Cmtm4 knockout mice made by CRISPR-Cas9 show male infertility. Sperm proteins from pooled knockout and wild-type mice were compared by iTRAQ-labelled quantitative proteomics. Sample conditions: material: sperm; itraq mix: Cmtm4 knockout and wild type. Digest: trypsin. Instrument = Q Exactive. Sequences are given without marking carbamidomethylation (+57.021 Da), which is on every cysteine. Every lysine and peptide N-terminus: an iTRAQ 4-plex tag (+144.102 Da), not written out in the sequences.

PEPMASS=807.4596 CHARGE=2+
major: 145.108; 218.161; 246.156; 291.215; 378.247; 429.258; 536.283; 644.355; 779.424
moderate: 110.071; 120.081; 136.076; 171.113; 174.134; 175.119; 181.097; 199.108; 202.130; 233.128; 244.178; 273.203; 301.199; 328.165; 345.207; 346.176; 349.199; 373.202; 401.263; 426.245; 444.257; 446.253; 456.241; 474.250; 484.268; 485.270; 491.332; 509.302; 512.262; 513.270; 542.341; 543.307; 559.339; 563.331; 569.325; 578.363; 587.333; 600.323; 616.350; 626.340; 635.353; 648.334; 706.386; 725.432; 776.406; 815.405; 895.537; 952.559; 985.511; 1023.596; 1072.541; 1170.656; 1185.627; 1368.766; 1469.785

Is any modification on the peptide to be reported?
Negative.

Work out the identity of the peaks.
291.215 (y1), 378.247 (y2), 491.332 (y3), 578.363 (y4), 725.432 (y5), 895.537 (y7), 952.559 (y8), 1023.596 (y9), 1170.656 (y10), 1368.766 (y12), 246.156 (b1), 444.257 (b3), 776.406 (b7), 273.203 (y1-H2O), 426.245 (b3-H2O), 644.355 (b5-H2O), 218.161 (a1), 171.113 (int GL), 181.097 (int PT-H2O), 199.108 (int PT), 328.165 (int PTF-H2O), 346.176 (int PTF), 120.081 (immonium F), 145.108 (whole tag)

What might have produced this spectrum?
1. TPTFAGGLFSISK (confidence 99%)

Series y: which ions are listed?
y1, y2, y3, y4, y5, y7, y8, y9, y10 and y12.

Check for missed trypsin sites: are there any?
None.

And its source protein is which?
Polypeptide N-acetylgalactosaminyltransferase 3 (Galnt3, P70419), residues 359 to 371.